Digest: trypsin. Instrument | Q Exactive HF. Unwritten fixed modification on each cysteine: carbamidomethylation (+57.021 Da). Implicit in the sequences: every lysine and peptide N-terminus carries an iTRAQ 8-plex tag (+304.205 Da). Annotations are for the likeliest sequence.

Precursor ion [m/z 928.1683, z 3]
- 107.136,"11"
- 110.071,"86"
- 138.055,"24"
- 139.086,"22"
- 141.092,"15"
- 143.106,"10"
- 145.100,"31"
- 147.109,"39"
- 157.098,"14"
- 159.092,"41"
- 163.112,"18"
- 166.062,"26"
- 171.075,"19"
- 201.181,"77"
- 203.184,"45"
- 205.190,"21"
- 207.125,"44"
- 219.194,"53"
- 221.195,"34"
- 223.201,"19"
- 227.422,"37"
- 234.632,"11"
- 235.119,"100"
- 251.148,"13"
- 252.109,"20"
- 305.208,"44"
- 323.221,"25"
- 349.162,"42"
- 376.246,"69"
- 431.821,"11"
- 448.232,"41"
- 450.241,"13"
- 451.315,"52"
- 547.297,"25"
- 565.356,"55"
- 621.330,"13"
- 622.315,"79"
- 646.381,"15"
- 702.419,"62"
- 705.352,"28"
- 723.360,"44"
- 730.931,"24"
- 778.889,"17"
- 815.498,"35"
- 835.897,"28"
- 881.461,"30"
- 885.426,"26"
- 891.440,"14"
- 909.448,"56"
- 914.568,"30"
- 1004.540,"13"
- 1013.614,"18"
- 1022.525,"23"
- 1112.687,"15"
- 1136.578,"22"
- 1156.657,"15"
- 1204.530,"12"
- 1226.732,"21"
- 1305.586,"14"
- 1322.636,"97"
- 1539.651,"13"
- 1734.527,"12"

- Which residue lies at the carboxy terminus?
  K = lysine.

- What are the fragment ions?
  451.315 → y1
565.356 → y2
702.419 → y3
815.498 → y4
914.568 → y5
1112.687 → y7
1226.732 → y8
730.931 → y10²⁺
376.246 → b1
622.315 → b3
723.360 → b4
909.448 → b5
1022.525 → b6
1136.578 → b7
1322.636 → b9
778.889 → b11²⁺
835.897 → b12²⁺
885.426 → b13²⁺
705.352 → b4-H2O
891.440 → b5-H2O
1305.586 → b9-NH3
207.125 → internal-PH-CO
235.119 → internal-PH
251.148 → internal-LH
252.109 → internal-HN
349.162 → internal-PHN
450.241 → internal-HNVV
547.297 → internal-PHNVV
110.071 → H immonium
159.092 → W immonium

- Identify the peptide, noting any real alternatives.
  1) AMDTWLNADPHNVVVLHNK - confident, 99%